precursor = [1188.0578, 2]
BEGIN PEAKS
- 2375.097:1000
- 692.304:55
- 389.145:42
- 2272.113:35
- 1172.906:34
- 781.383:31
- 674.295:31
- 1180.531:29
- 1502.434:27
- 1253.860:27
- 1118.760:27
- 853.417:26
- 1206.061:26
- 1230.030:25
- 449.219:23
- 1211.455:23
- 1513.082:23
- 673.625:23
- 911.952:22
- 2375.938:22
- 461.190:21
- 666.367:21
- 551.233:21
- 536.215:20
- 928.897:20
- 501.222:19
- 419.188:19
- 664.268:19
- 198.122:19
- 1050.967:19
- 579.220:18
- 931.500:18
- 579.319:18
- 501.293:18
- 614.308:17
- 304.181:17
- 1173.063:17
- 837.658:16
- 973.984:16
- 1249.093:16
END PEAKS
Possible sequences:
1) LC(+57.02)DFGVSGQLIDSMAN(+0.98)SFVGTR [likely, 80%]
2) LC(+57.02)DFGVSGQLIDSMANSFVGTR with an M+1 precursor [unlikely, 5%]
3) something else [unlikely, 15%]
Precursor neutral mass: 2374.101 Da
Identified fragments, assuming the first: b3 (389.15) | b4 (536.22) | y5 (579.32) | y6 (666.37) | b6-18 (674.30) | b6 (692.30) | y7 (781.38) | y18-17^2+ (911.95) | p (2375.10)

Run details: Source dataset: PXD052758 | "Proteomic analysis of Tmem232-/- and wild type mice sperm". Sample source (organism): Mus musculus. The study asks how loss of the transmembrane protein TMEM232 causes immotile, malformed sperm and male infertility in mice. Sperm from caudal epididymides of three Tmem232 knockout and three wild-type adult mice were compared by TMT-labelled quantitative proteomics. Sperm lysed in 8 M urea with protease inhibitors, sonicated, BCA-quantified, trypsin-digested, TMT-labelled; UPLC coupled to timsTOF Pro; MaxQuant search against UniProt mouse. Sample details: material: sperm from caudal epididymis; time: 8 weeks old; multiplexed genotypes: Tmem232 knockout and wild type. Proteolysis was carried out with trypsin. Data acquired on timsTOF Pro. Multiply charged fragments may be listed at their singly charged m/z, since the data were charge-deconvoluted.